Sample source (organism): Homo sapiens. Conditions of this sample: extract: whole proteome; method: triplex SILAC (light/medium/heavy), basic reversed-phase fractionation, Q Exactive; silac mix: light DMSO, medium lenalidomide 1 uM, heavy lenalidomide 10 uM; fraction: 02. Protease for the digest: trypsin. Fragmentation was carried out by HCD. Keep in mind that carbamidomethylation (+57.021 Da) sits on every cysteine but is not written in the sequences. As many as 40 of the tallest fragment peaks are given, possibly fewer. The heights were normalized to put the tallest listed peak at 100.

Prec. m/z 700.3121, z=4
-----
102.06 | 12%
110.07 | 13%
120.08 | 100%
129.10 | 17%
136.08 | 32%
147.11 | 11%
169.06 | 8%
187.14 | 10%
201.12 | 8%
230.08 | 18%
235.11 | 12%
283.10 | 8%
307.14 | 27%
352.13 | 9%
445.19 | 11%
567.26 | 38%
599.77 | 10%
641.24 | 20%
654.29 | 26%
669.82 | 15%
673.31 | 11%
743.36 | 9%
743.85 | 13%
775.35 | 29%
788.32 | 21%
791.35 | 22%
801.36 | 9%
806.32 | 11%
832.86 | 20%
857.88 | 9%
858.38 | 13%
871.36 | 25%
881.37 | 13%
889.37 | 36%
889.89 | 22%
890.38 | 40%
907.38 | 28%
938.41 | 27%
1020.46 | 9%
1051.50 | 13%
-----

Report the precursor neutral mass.
Take the m/z, subtract 1.00728, multiply what remains by 4, and you get 2797.219 Da.

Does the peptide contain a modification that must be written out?
Yes, list oxidation on M15.

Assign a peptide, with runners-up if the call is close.
EGNDKDFTLNDFGFM(+15.99)IFHSPYCK
How sure: firm
Other candidates: -

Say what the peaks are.
102.06 a(1); 110.07 imm. H; 120.08 imm. F; 129.10 y(1)-18; 136.08 imm. Y; 147.11 y(1); 169.06 b(2)-18; 230.08 internal ND; 283.10 b(3)-18; 307.14 y(2); 352.13 internal GFM(+15.99); 445.19 b(8)-18^2; 567.26 y(4); 599.77 y(9)^2; 641.24 b(6)-18; 654.29 y(5); 673.31 y(10)^2; 743.36 y(12)-64^2; 743.85 y(12)-64^2 M+1; 775.35 y(12)^2; 788.32 b(7)-18; 791.35 y(6); 806.32 b(7); 832.86 y(13)^2; 857.88 y(14)-64^2; 858.38 y(14)-64^2 M+1; 881.37 y(14)-17^2; 889.37 b(8)-18; 889.89 y(14)^2; 890.38 y(14)^2 M+1; 907.38 b(8); 938.41 y(7); 1020.46 b(9); 1051.50 y(8)

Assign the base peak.
The ion at m/z 120.08 is imm. F, corresponding to the immonium ion of phenylalanine.

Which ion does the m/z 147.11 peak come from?
m/z 147.11: y(1), the last residue (K), charge 1+.

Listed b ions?
b7, b8 and b9.

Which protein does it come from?
Hydroxymethylglutaryl-CoA synthase, cytoplasmic (HMGCS1, Q01581), residues 247 to 269.